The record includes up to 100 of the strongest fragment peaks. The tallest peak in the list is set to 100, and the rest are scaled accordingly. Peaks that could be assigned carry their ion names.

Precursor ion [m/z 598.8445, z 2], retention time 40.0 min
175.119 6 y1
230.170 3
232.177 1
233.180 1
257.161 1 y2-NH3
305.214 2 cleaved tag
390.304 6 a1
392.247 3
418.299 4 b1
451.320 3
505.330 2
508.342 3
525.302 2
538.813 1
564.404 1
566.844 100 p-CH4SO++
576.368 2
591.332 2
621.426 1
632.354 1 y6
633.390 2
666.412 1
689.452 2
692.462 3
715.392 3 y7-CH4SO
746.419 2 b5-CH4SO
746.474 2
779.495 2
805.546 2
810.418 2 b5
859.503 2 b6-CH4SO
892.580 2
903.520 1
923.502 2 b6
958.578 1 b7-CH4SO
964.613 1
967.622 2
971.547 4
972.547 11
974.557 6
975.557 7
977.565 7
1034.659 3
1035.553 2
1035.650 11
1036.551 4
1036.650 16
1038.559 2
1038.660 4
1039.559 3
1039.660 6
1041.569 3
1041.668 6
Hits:
* (tmtpro)-IM(ox)GGMIVR [moderate]
* (tmtpro)-IMGGM(ox)IVR [very weak]
The doubt is over which residue is modified.

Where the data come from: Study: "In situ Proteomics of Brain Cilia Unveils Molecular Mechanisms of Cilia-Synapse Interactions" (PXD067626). Biological source: Mus musculus. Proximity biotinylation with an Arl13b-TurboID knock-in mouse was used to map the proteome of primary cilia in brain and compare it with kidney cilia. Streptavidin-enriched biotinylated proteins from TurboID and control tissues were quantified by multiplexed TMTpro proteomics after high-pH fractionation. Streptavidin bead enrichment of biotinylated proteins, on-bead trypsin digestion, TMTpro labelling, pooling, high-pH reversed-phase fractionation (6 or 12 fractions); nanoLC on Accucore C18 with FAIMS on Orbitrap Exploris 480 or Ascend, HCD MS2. Recorded for this sample: extract: streptavidin-enriched biotinylated proteins; fraction: fraction 9. enzyme=trypsin. Fragmentation type: HCD.